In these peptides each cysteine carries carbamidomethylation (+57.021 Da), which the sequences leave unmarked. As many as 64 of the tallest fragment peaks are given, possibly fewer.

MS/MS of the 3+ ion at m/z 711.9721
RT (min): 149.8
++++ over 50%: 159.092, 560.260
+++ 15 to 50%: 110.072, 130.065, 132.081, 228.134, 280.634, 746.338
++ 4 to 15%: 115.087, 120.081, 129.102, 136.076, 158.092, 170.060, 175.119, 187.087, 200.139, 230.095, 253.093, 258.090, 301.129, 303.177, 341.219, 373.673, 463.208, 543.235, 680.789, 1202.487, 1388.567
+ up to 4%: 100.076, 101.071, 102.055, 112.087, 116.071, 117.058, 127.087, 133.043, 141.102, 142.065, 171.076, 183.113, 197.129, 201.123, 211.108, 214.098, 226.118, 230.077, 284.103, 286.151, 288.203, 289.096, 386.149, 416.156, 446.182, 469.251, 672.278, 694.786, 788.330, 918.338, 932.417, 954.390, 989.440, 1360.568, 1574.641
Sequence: INIYHDCNDGWWPCQR
How sure: 99%
Competing matches: nothing close
PTMs: only the fixed ones
Calculated mass: 2132.8945 Da
Mass error: -0.0 ppm
Intensity explained: 78%
Backbone bonds with an ion: 9 of 15
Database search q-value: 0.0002
Protein match: Bm2684 (bma-ttr-5.1, A0A0K0J707)
Organism: Brugia malayi
Precursor neutral mass: 2132.894 Da
Stretches of unproven order: I1-N2, Y4-D9
Matched peaks: immonium Q 101.071; immonium H 110.072; immonium R-NH3 112.087; immonium C(cam) 133.043; immonium Y 136.076; y1-NH3 158.092; immonium W 159.092; y1 175.119; a2 200.139; b2-NH3 211.108; b2 228.134; int ND 230.077; int PC-CO 230.095; int HD 253.093; int PC 258.090; y4²⁺ 280.634; y2-NH3 286.151; int CQ 289.096; int YH 301.129; y2 303.177; b3 341.219; y5²⁺ 373.673; int PCQ 386.149; int YHD 416.156; y3-NH3 446.182; y3 463.208; y4-NH3 543.235; y4 560.260; b11²⁺ 694.786; y5 746.338; y6 932.417; y7 989.440; b10 1202.487; a11 1360.568; b11 1388.567; b12 1574.641

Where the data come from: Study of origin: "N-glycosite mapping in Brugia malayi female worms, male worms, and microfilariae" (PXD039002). Biological source: Brugia malayi. The sample: material: whole worms; time: adult male; treatment: PNGase F deglycosylation in 18O water; extract: total tryptic peptides (no enrichment). Peptides were produced with trypsin as the protease. Measurements were performed with Q Exactive as the instrument.